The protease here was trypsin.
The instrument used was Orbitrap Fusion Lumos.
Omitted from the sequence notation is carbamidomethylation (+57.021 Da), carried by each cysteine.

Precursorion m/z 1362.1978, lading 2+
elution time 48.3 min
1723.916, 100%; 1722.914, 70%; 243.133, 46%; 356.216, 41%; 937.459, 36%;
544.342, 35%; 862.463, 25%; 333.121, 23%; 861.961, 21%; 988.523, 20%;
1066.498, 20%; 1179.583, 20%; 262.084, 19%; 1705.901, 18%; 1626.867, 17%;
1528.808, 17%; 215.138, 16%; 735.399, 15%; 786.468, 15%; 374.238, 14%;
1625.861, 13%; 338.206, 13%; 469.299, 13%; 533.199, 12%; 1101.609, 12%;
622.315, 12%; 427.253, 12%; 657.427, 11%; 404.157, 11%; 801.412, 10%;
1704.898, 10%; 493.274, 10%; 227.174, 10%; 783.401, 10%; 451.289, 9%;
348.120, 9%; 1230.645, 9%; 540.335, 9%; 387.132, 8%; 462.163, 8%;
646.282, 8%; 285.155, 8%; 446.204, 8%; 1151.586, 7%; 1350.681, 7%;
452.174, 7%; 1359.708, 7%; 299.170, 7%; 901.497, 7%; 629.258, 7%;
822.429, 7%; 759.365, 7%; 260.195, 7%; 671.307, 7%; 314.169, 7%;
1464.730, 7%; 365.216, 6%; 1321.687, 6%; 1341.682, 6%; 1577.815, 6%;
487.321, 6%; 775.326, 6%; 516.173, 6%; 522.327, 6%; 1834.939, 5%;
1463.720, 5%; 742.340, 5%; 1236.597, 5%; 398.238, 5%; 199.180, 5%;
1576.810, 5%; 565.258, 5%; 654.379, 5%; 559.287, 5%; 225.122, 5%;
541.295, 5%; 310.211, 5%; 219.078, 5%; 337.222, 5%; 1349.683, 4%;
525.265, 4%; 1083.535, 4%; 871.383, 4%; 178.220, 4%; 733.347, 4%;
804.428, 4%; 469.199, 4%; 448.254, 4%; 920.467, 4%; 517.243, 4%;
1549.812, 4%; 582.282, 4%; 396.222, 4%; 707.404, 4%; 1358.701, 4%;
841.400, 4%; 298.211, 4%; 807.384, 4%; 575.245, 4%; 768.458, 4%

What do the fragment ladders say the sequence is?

For precursor m/z 1362.1978 and charge 2+: neutral mass 2722.381 Da.

y ladder from the C-terminus, baseline water + proton = 19.018:
y2 260.195: +241.177 = a gap consistent with K + L/I
y3 374.238: +114.043 = N
y4 487.321: +113.083 = L/I
y5 544.342: +57.021 = G
y6 657.427: +113.085 = L/I
y7 786.468: +129.041 = E
y8 901.497: +115.029 = D
y9 988.523: +87.026 = S
y10 1101.609: +113.086 = L/I
y11 1230.645: +129.036 = E
y12 1358.701: +128.056 = Q
y14 1528.808: +170.107 = a gap consistent with A + V, or G + L/I
y15 1625.861: +97.053 = P
y16 1722.914: +97.053 = P
Last y -> MH+ (whole peptide): 1000.47 = residues not identified by this step

Reading the b ions from the N-terminus, with a proton (1.007) as the start:
b2 243.133: +242.126 = a gap consistent with E + L/I, or K + N
b3 356.216: +113.083 = L/I
b4 469.299: +113.083 = L/I
b5 540.335: +71.036 = A
b6 654.379: +114.044 = N
b7 801.412: +147.033 = M(+15.99)

The complement of y 1722.914 lies 200.07 from b 801.412: a gap consistent with A + E

Combined: (242.126 Da)LLANM(+15.99)(200.07 Da)PP(170.107 Da)QELSDELGLN(241.177 Da). These steps give only the mass of each gap. Mass does not tell L from I, so L stands for either.

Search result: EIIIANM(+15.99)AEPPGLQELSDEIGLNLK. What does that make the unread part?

242.126: EI, 242.127 by calculation
200.07: AE, 200.080 by calculation
170.107: GL, 170.106 by calculation
241.177: LK, 241.179 by calculation
Whole peptide: calculated 2722.410 Da, measured 2722.381.

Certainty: 0.99
Annotated peaks: 1723.916 is y_16+i; 1722.914 is y_16; 243.133 is b_2; 356.216 is b_3; 544.342 is y_5; 862.463 is y_16(2+)+i; 333.121 is ANM(+15.99) internal; 861.961 is y_16(2+); 988.523 is y_9; 262.084 is NM(+15.99) internal; 1705.901 is y_16-17; 1626.867 is y_15+i; 1528.808 is y_14; 215.138 is a_2; 786.468 is y_7; 374.238 is y_3; 1625.861 is y_15; 338.206 is b_3-18; 469.299 is b_4; 1101.609 is y_10; 622.315 is PPGLQE internal; 657.427 is y_6; 404.157 is ANM(+15.99)A internal; 801.412 is b_7; 1704.898 is y_16-18; 493.274 is PPGLQ internal; 227.174 is II internal; 783.401 is b_7-18; 451.289 is b_4-18; 348.120 is M(+15.99)AE internal; 1230.645 is y_11; 540.335 is b_5; 462.163 is NM(+15.99)AE internal; 285.155 is GLN internal; 446.204 is IANM(+15.99) internal; 299.170 is IAN internal; 901.497 is y_8; 260.195 is y_2; 365.216 is PPGL internal; 1341.682 is y_12-17; 487.321 is y_4; 522.327 is b_5-18; 1834.939 is y_17-17; 398.238 is IGLN internal; 199.180 is II-28 internal; 654.379 is b_6; 225.122 is b_2-18; 219.078 is M(+15.99)A internal; 525.265 is PGLQE internal; 1083.535 is y_20-18(2+); 804.428 is y_15-18(2+); 396.222 is PGLQ internal; 1358.701 is y_12; 298.211 is IIA internal; 768.458 is y_7-18